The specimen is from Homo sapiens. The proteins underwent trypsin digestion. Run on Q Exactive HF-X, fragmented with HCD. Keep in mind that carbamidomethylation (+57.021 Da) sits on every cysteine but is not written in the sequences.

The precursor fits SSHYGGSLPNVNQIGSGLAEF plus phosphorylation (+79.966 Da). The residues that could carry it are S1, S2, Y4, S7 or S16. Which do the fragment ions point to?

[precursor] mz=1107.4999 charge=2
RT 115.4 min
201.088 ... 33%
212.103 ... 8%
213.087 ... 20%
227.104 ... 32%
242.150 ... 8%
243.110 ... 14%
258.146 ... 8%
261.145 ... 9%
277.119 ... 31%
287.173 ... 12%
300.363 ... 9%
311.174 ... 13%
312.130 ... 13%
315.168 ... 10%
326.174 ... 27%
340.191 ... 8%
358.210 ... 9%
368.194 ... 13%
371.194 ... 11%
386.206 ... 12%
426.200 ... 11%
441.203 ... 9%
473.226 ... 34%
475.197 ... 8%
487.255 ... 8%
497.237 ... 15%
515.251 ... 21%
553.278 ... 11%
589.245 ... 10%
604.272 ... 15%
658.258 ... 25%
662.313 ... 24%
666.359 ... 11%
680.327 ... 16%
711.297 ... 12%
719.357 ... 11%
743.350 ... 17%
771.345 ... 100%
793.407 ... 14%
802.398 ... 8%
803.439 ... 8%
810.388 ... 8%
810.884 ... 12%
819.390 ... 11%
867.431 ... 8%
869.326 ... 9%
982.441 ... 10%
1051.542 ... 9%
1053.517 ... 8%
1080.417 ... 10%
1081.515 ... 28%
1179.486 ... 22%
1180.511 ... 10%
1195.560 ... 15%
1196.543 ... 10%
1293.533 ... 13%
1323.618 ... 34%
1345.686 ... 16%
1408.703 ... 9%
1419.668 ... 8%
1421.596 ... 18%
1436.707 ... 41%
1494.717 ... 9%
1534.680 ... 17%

The modification is placed on S7, which gives SSHYGGS[Phospho]LPNVNQIGSGLAEF. The site that agrees with b4 at 475.197 and b6 at 589.245 is S7 and not Y4. The evidence from b3 at 312.130, b4 at 475.197 and b6 at 589.245 fits S7 and not S2. On the basis of b3 at 312.130, b4 at 475.197 and b6 at 589.245, the site that fits is S7, not S1.

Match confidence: very high
Matched peaks: 771.345 (b8-H3PO4), 1436.707 (b14-H3PO4), 1323.618 (b13-H3PO4), 201.088 (internal AE), 277.119 (y2-H2O), 1081.515 (b11-H3PO4), 658.258 (b7-H3PO4), 662.313 (y7-H2O), 1179.486 (b11), 1421.596 (b13), 1534.680 (b14), 1345.686 (y13), 680.327 (y7), 1195.560 (b12-H3PO4), 793.407 (y8), 243.110 (internal NQ), 312.130 (b3), 1293.533 (b12), 311.174 (internal PNV), 711.297 (b13^2), 386.206 (internal QIGS), 553.278 (internal PNVNQ), 819.390 (b17-H3PO4^2), 371.194 (internal GLAE), 666.359 (internal PNVNQI), 589.245 (b6), 1080.417 (b10), 982.441 (b10-H3PO4), 315.168 (internal IGSG), 869.326 (b8), 242.150 (internal QI), 475.197 (b4), 212.103 (internal PN), 258.146 (internal IGS)